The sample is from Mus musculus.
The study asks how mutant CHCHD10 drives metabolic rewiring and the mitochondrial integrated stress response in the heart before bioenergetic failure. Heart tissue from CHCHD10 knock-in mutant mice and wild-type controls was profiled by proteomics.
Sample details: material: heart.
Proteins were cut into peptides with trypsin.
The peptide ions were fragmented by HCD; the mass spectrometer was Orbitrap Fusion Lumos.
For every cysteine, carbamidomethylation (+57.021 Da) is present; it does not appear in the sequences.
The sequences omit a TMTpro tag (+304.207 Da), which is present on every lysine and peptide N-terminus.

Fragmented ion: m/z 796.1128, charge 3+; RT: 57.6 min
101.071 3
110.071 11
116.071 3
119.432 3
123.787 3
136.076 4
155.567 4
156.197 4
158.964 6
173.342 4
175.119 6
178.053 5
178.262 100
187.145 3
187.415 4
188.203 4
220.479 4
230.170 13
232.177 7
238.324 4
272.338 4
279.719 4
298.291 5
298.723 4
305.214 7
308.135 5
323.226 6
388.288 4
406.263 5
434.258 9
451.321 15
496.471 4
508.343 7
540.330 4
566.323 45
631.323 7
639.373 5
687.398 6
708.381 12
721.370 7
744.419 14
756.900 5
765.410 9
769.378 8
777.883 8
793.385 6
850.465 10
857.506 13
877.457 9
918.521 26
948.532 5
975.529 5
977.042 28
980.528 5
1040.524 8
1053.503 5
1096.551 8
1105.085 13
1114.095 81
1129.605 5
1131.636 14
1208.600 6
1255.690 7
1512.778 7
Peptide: EGPVGLP[Oxidation]GIDGRPGPIGPAGPR
Reliability: long shot
Peak annotations: 175.119 [y1] | 918.521 [y10] | 1131.636 [y12] | 566.323 [y12²⁺] | 765.410 [y16²⁺] | 850.465 [y18²⁺] | 948.532 [y20²⁺] | 977.042 [y21²⁺] | 434.258 [b1] | 687.398 [b4] | 744.419 [b5] | 857.506 [b6] | 1255.690 [b10] | 1512.778 [y16-NH3] | 756.900 [y16-NH3²⁺] | 406.263 [a1] | 305.214 [tag ion]